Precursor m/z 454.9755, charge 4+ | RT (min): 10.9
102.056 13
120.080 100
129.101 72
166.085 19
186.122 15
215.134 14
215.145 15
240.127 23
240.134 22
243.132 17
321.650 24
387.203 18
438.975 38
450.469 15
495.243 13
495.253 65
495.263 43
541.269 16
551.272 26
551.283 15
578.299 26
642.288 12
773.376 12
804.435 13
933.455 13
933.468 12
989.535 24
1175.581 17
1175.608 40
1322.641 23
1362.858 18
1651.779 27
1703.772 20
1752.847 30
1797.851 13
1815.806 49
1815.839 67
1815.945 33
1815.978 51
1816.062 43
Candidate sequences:
1. IEKFEKEAAEM[Oxidation]GKGSF (90%)
Mods: oxidation on M11 | Mass error: +0.9 ppm | Precursor neutral mass: 1815.873 Da | Residues the ladder does not order: K3-E10, G12-S15
Fragment ions: immonium F at 120.080, y1 at 166.085, a2 at 215.134, b2 at 243.132, y6++ at 321.650, parent-CH4SO++++ at 438.975, parent-H2O++++ at 450.469, y5 at 495.253, b15+++ at 551.272, y6 at 642.288, b10 at 1175.581, b11 at 1322.641, b15 at 1651.779, y15 at 1703.772

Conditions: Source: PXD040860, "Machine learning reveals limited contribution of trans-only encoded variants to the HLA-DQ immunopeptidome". The material is from Homo sapiens. Sample details: run type: fraction series; material: HLA-homozygous B lymphoblastoid cells; medium: RPMI with 15% fetal bovine serum and sodium pyruvate; extract: HLA-DQ-bound peptides (SPVL3 antibody affinity eluate); fraction: RP-HPLC fraction 20. Keep in mind that nobody digested this sample with a protease before measuring it. Source instrument: TripleTOF 5600.